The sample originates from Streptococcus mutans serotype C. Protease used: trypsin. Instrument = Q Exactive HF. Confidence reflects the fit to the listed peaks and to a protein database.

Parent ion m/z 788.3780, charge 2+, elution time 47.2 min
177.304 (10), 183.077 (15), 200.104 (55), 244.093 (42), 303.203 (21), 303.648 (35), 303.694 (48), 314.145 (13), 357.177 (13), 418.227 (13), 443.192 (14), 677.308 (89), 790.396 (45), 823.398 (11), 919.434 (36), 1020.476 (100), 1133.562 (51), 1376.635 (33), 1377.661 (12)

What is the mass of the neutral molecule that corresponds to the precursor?
1574.741 Da, where the mass equals 2 times (m/z − 1.00728).

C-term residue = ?
Residue: lysine (K).

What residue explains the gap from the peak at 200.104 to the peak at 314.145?
A difference of 114.041 is observed; it matches asparagine (N), residue mass 114.043.

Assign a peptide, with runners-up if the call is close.
AQNELTEIGSDN(deam)GVK (confident, 99%)

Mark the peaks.
1020.476 y10+, 677.308 y7+, 200.104 b2+, 1133.562 y11+, 790.396 y8+, 244.093 int. NE, 919.434 y9+, 1376.635 y13+, 303.203 y3+, 183.077 b2-NH3+, 443.192 b4+, 314.145 b3+, 357.177 int. NEL, 418.227 y4+

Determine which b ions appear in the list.
b2, b3 and b4.

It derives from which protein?
Phosphoenolpyruvate carboxylase (ppc, A0AAX1K509), residues 584 to 598.

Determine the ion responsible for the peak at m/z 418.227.
m/z 418.227 is assigned as y4+, that is, the last 4 residues (NGVK), charge 1+.